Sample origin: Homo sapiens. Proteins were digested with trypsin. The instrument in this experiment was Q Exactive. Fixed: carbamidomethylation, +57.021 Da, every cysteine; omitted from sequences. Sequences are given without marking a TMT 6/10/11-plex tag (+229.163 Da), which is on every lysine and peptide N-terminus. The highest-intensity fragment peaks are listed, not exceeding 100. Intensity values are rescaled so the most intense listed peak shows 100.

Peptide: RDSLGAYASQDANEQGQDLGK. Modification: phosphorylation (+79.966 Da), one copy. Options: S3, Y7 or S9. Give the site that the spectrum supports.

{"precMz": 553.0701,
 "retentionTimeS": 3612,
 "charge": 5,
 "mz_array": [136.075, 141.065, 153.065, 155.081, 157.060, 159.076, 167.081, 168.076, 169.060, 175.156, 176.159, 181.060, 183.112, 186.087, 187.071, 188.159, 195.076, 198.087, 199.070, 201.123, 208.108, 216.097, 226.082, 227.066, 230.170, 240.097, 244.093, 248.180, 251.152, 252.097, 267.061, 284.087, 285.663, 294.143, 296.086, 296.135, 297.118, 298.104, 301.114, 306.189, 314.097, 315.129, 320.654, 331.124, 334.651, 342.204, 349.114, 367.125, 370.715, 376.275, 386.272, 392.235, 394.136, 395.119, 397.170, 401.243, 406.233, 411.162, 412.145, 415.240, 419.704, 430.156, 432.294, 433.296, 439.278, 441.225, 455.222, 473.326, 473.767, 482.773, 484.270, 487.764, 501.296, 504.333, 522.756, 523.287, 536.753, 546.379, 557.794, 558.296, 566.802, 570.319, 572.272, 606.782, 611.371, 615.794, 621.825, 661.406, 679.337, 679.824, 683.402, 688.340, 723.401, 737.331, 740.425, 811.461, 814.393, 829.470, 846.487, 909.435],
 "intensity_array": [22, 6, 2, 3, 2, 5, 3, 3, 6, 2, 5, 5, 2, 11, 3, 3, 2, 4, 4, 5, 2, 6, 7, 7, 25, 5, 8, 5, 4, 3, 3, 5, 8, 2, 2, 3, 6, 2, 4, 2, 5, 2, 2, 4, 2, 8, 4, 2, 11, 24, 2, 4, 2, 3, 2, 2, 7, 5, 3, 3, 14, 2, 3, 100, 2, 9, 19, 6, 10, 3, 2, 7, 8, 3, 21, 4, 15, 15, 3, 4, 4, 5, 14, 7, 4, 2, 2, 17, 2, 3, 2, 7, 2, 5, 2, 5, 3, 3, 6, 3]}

site: S3 | peptide: RDS(ph)LGAYASQDANEQGQDLGK. It is S3, and not Y7, that fits b5++ at 419.704, b6++ at 455.222 and b6 at 909.435. Looking at b5++ at 419.704, b6++ at 455.222 and b7++ at 536.753, the match is with S3, not with S9.

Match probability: 99%
Interpreted peaks:
136.075  immonium Y
141.065  internal-AS-H2O
159.076  internal-AS
186.087  internal-AN
187.071  internal-DA
198.087  internal-SQ-H2O
216.097  internal-SQ
230.170  cleaved tag
244.093  internal-QD
251.152  b2++
285.663  b3-H3PO4++
301.114  internal-DAN
315.129  internal-QDA
331.124  internal-SQD
334.651  b3++
342.204  b4-H3PO4++
370.715  b5-H3PO4++
376.275  y1
386.272  b1
406.233  b6-H3PO4++
419.704  b5++
430.156  internal-DANE
433.296  y2
455.222  b6++
484.270  b2-NH3
487.764  b7-H3PO4++
501.296  b2
523.287  b8-H3PO4++
536.753  b7++
546.379  y3
566.802  b9-H3PO4++
570.319  b3-H3PO4
572.272  b8++
606.782  b9-H2O++
615.794  b9++
661.406  y4
683.402  b4-H3PO4
688.340  b11-H3PO4++
737.331  b11++
740.425  b5-H3PO4
811.461  b6-H3PO4
846.487  y6
909.435  b6